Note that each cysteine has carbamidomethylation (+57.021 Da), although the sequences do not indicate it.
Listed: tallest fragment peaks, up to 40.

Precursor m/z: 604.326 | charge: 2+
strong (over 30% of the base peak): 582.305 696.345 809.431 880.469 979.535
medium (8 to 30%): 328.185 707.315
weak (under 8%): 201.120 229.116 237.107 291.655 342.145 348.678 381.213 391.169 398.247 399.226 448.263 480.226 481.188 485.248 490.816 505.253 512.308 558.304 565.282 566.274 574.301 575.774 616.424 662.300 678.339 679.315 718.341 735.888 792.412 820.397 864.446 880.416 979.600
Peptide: DIVALNPFYR (99%)
Chemical formula: C57H86N14O15; Bond coverage: 6 of 9; Observed mass: 1206.637 Da
Labelled peaks:
201.120	a2
229.116	b2
328.185	b3
348.678	y5^2
381.213	b4-H2O
399.226	b4
485.248	y3
512.308	b5
565.282	y4-NH3
582.305	y4
679.315	y5-NH3
696.345	y5
792.412	y6-NH3
809.431	y6
880.469	y7
979.535	y8

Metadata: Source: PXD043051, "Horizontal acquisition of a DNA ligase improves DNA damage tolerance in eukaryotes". Taxon: Adineta vaga. Recorded for this sample: material: whole animal soluble protein extract. Enzyme: trypsin. Data were collected on timsTOF Pro.